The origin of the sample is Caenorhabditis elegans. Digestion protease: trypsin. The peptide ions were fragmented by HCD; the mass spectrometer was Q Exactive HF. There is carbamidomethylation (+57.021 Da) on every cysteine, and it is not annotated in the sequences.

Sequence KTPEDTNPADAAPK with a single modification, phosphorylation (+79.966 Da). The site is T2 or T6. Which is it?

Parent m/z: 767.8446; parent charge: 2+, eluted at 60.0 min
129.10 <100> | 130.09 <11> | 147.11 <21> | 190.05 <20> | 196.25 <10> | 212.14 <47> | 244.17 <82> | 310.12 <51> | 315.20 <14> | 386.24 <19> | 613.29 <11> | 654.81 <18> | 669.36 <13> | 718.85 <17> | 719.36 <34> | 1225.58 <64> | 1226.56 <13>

The answer is T2, corresponding to KT[+79.9663]PEDTNPADAAPK. What is seen for b2 at 310.12, y12(2+) at 613.29 and y12 at 1225.58 fits T2 and does not fit T6.

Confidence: 99%
Annotation: y1 = 147.11; y2 = 244.17; y3 = 315.20; y4 = 386.24; y7 = 669.36; y12 = 1225.58; y12(2+) = 613.29; b2 = 310.12; y1-H2O = 129.10; y1-NH3 = 130.09; y13-H3PO4(2+) = 654.81; b2-H3PO4 = 212.14; precursor-H3PO4(2+) = 718.85